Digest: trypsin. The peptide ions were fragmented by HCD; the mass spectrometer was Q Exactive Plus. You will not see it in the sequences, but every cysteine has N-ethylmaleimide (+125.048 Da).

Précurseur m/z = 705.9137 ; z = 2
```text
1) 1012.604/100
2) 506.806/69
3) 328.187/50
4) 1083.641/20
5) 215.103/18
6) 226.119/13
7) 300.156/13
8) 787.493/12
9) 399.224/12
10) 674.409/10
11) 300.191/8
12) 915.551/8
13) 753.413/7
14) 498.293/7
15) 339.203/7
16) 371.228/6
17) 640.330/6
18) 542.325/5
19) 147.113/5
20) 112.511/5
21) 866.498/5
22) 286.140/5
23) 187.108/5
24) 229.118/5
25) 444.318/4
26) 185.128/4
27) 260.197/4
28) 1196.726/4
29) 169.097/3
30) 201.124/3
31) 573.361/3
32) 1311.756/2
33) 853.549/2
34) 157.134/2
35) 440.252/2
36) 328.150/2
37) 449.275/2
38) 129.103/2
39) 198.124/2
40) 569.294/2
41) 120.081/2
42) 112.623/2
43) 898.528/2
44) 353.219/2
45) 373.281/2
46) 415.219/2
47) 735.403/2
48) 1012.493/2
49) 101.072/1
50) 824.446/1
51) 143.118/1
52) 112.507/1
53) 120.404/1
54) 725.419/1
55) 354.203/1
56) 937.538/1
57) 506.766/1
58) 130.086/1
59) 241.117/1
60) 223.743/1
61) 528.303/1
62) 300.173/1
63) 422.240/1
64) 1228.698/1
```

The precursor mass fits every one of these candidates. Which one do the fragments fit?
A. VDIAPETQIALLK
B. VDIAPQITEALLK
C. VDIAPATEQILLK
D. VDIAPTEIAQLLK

Answer: B, VDIAPQITEALLK. Count of matched b and y ions: 14 for A, 17 for B, 13 for C and 13 for D.

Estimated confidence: 99%
Fragment annotation: y1 at 147.113, y2 at 260.197, y3 at 373.281, y4 at 444.318, y5 at 573.361, y6 at 674.409, y7 at 787.493, y8 at 915.551, y9 at 1012.604, y9++ at 506.806, y10 at 1083.641, y10++ at 542.325, y11 at 1196.726, y12 at 1311.756, b2 at 215.103, b3 at 328.187, b4 at 399.224, y1-H2O at 129.103, y1-NH3 at 130.086, y8-NH3 at 898.528, y8-H2O++ at 449.275, y9-NH3++ at 498.293, a2 at 187.108, a3 at 300.191, a4 at 371.228, internal IA-CO at 157.134, internal AP at 169.097, internal IA at 185.128, internal PQ-CO at 198.124, internal DI-CO at 201.124, internal PQ at 226.119, internal DI at 229.118, internal DIA at 300.156, internal PQI at 339.203, internal ITEA at 415.219, internal PQIT at 440.252, internal PQITE at 569.294, internal PQITEA at 640.330, Imm-Q at 101.072